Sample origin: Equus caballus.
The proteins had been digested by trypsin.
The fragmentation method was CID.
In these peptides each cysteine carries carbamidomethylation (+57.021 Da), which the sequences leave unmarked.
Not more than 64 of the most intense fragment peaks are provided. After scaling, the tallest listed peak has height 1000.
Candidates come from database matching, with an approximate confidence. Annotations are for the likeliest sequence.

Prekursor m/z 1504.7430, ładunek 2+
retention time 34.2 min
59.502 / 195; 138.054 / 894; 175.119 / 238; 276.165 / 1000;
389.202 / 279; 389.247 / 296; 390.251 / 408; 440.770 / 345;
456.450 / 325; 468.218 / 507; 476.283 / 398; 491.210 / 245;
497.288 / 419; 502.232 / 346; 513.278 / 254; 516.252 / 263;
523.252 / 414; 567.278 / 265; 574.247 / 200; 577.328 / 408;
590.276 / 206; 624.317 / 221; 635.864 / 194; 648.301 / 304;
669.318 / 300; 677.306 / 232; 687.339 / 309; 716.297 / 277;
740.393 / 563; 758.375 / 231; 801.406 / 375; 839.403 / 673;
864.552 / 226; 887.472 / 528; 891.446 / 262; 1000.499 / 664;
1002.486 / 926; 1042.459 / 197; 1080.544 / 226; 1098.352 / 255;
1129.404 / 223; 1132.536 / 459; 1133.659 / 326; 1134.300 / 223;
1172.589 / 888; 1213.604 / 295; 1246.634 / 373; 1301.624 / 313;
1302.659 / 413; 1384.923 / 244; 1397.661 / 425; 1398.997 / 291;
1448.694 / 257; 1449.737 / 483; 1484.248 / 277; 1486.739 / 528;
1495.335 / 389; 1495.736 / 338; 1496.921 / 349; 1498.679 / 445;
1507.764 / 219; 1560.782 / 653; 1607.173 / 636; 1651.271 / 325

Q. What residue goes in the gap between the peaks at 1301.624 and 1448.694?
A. The gap equals 147.070 and corresponds to phenylalanine (F), which has a residue mass of 147.068.

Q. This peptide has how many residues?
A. It contains 27 residues.

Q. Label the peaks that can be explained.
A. 175.119 is y1, 276.165 is y2, 389.247 is y3, 476.283 is y4, 577.328 is y5, 740.393 is y6, 887.472 is y7, 1002.486 is y8, 1172.589 is y10, 1301.624 is y11, 1448.694 is y12, 1397.661 is y25^2, 389.202 is b4, 1132.536 is b11, 1560.782 is b15, 687.339 is b7-H2O, 758.375 is b8-H2O, 1495.736 is parent-H2O^2

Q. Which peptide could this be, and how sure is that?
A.
1. TLSSSTQANLEIDSLFEGIDFYTSITR (confidence 0.99)

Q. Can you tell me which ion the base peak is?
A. That peak, m/z 276.165, is y2: the last 2 residues (TR), charge 1+.

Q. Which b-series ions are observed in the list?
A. b4, b11 and b15.